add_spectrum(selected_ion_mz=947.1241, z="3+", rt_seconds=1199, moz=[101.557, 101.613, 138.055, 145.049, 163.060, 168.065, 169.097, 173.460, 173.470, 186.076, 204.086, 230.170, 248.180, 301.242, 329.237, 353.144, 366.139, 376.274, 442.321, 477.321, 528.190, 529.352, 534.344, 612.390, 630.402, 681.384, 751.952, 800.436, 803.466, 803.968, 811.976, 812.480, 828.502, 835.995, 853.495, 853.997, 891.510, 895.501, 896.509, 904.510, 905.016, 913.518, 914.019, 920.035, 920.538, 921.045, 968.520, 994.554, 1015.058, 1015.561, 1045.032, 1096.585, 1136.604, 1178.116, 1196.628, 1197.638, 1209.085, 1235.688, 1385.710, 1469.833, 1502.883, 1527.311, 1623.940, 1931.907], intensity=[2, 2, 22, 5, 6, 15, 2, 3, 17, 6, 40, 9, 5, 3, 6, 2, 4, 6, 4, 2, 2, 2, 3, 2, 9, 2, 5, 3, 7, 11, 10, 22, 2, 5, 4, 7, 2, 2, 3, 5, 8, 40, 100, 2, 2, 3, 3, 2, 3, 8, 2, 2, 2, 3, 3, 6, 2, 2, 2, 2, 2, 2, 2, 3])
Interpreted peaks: 913.518 is Y1++; 204.086 is ox HexNAc; 138.055 is ox HexNAc fragment; 168.065 is ox HexNAc-2H2O; 811.976 is Y0++; 230.170 is intact tag; 630.402 is b4+; 329.237 is b1+; 186.076 is ox HexNAc-H2O; 376.274 is y1+; 366.139 is ox HexHexNAc; 442.321 is b2+; 1015.058 is Y2++; 301.242 is a1+; 896.509 is y6+; 534.344 is y3+; 529.352 is b3+; 612.390 is b4-H2O+; 528.190 is ox Hex2HexNAc; 828.502 is b6+; 477.321 is y2+
Top hit: [TMT6plex]-VLSTPTFN[Glycan:HexNAc2Hex5]GTK[TMT6plex] (prob. 90%)
Modified residues: a TMT 6/10/11-plex tag on the N-terminus, an N-glycan of composition HexNAc2Hex5 on N8 and a TMT 6/10/11-plex tag on K11
Molecular formula: C114[13C]8H201N17[15N]2O56
Precursor error: -5.9 ppm
Matched intensity: 41%
Backbone bonds with an ion: 9 of 10
Protein's organism: Chaetomium thermophilum

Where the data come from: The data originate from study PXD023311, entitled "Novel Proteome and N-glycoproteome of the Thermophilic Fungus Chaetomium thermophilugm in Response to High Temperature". The sample analysed here came from Thermochaetoides thermophila. The sample: strain: CGMCC 3.17990; material: mycelium; medium: CCM medium; time: 3 days growth; temperature: 30, 50 and 55 °C mixed in one TMT set; fraction: 2. The protease here was trypsin. Run on Q Exactive Plus, fragmented with HCD.